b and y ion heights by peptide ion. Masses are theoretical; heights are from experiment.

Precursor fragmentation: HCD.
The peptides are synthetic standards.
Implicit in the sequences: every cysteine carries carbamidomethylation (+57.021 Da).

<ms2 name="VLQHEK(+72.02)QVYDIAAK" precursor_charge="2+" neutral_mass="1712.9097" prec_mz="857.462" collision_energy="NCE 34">
<moz>147.113 218.150 289.187 341.218 402.271 607.320 687.357 807.436 935.495 1034.563 1236.647 1312.653</moz>
<height>100 58 52 19 31 24 37 15 50 28 23 48</height>
<ion>"y1" "y2" "y3" "b3" "y4" "b5" "y11++" "b6" "b7" "b8" "y10" "b10"</ion>
</ms2>

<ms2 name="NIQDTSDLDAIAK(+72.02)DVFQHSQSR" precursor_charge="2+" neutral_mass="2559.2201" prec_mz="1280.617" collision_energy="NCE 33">
<moz>175.119 228.134 262.151 356.193 390.210 471.220 477.242 572.267 614.300 742.359 774.326 889.427 988.496 1002.437 1045.511 1073.475 1103.523 1150.046 1303.639 1374.676 1487.760 1558.797 1673.824 1786.908 1901.935 1988.967</moz>
<height>18 37 11 12 13 20 49 12 57 40 13 48 57 9 7 8 66 6 43 100 35 42 27 14 5 6</height>
<ion>"y1" "b2" "y2" "b3" "y3" "b4" "y4" "b5" "y5" "y6" "b7" "y7" "y8" "b9" "y18++" "b10" "y9" "b20++" "y10" "y11" "y12" "y13" "y14" "y15" "y16" "y17"</ion>
</ms2>

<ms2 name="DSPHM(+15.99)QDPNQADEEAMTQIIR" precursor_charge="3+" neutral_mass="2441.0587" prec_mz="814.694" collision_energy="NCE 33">
<moz>175.119 203.066 288.203 401.287 414.153 437.178 519.701 529.346 583.730 619.249 630.393 712.272 761.434 827.299 832.471 961.514 1038.395 1090.556 1205.583 1237.490 1276.620 1352.517 1404.679</moz>
<height>41 9 25 15 7 11 15 20 17 7 62 14 59 53 100 52 17 43 81 7 48 6 7</height>
<ion>"y1" "b2" "y2" "y3" "b7++" "b4" "b9++" "y4" "b10++" "b11++" "y5" "b6" "y6" "b7" "y7" "y8" "b9" "y9" "y10" "b11" "y11" "b12" "y12"</ion>
</ms2>

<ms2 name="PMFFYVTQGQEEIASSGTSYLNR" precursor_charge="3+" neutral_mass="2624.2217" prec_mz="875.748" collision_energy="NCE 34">
<moz>175.119 229.101 289.162 376.169 402.246 523.237 565.309 652.341 686.301 753.389 785.369 810.410 886.417 897.442 984.474 1014.475 1055.512 1071.497 1168.596 1199.555 1297.638 1457.641</moz>
<height>48 22 10 27 14 19 15 21 43 21 62 59 13 48 100 14 100 6 26 6 9 16</height>
<ion>"y1" "b2" "y2" "b3" "y3" "b4" "y4" "y5" "b5" "y6" "b6" "y7" "b7" "y8" "y9" "b8" "y10" "b9" "y11" "b10" "y12" "b12"</ion>
</ms2>

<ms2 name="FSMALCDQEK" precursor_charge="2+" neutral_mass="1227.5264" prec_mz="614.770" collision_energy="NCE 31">
<moz>147.113 235.108 276.155 366.148 396.681 404.214 437.185 497.720 519.241 541.236 550.269 679.272 792.356 863.393 994.433 1081.465</moz>
<height>55 77 26 16 9 36 15 12 27 17 8 92 96 100 53 31</height>
<ion>"y1" "b2" "y2" "b3" "y6++" "y3" "b4" "y8++" "y4" "y9++" "b5" "y5" "y6" "y7" "y8" "y9"</ion>
</ms2>

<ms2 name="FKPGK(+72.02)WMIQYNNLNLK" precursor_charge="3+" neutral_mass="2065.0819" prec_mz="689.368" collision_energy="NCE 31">
<moz>147.113 244.166 260.197 276.171 301.187 358.208 374.240 408.724 439.740 474.244 487.324 503.769 530.786 594.815 601.367 630.361 676.347 715.410 790.390 818.929 847.440 878.473 895.967 947.481 1006.532 1060.565 1119.616 1188.623 1250.656 1436.735</moz>
<height>48 16 19 87 5 14 43 20 4 28 20 7 3 9 27 11 26 63 5 3 3 100 3 44 64 16 29 13 9 8</height>
<ion>"y1" "y4++" "y2" "b2" "y5++" "y6++" "y3" "b6++" "y7++" "b7++" "y4" "y8++" "b8++" "b9++" "y5" "b5" "b10++" "y6" "b12++" "y12++" "y13++" "y7" "y14++" "b7" "y8" "b8" "y9" "b9" "y10" "y11"</ion>
</ms2>

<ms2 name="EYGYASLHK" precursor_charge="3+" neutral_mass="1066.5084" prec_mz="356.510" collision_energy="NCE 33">
<moz>142.589 147.113 199.132 242.648 278.166 284.172 293.113 359.698 388.208 397.256 484.288 555.325 718.388 775.410</moz>
<height>1 31 1 5 8 94 3 6 5 18 61 100 3 9</height>
<ion>"y2++" "y1" "y3++" "y4++" "y5++" "y2" "b2" "y6++" "y7++" "y3" "y4" "y5" "y6" "y7"</ion>
</ms2>

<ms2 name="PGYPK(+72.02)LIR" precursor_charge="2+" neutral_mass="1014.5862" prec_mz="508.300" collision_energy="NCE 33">
<moz>155.081 175.119 288.203 318.145 349.732 401.287 415.198 431.263 601.403 615.314 698.456 728.398 861.519 918.541</moz>
<height>49 11 3 12 26 4 1 6 8 1 100 1 18 55</height>
<ion>"b2" "y1" "y2" "b3" "y5++" "y3" "b4" "y6++" "y4" "b5" "y5" "b6" "y6" "y7"</ion>
</ms2>

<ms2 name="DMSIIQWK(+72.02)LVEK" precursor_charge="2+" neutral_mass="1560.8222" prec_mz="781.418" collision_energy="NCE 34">
<moz>147.113 247.075 276.155 334.107 375.224 447.191 488.308 688.424 874.503 1002.562 1115.646</moz>
<height>61 84 24 100 37 16 48 71 93 57 77</height>
<ion>"y1" "b2" "y2" "b3" "y3" "b4" "y4" "y5" "y6" "y7" "y8"</ion>
</ms2>

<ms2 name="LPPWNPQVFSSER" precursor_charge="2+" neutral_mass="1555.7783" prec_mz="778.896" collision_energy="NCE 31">
<moz>175.119 211.144 304.162 308.197 391.194 475.241 478.226 494.276 532.262 608.319 625.294 625.302 673.828 722.354 724.362 833.430 852.421 949.474 1063.517 1166.599 1249.596 1346.649 1443.702</moz>
<height>21 14 3 5 2 4 5 4 2 9 5 5 5 100 1 1 3 34 16 1 7 22 1</height>
<ion>"y1" "b2" "y2" "b3" "y3" "y8++" "y4" "b4" "y9++" "b5" "y5" "y10++" "y11++" "y12++" "y6" "b7" "y7" "y8" "y9" "b10" "y10" "y11" "y12"</ion>
</ms2>

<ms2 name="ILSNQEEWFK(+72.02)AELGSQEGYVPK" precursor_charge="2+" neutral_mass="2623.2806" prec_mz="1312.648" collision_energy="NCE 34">
<moz>147.113 227.175 244.166 314.207 343.234 506.297 556.309 563.319 692.361 907.452 964.473 1077.557 1206.600 1277.637 1477.753 1624.822</moz>
<height>14 16 100 6 20 7 9 24 8 7 31 16 24 24 16 20</height>
<ion>"y1" "b2" "y2" "b3" "y3" "y4" "b5" "y5" "y6" "y8" "y9" "y10" "y11" "y12" "y13" "y14"</ion>
</ms2>

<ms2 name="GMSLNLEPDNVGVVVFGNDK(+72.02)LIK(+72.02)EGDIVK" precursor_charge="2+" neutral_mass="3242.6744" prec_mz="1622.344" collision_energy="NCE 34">
<moz>276.101 531.314 660.356 860.462 860.472</moz>
<height>78 100 81 73 73</height>
<ion>"b3" "y5" "y6" "y14++" "y7"</ion>
</ms2>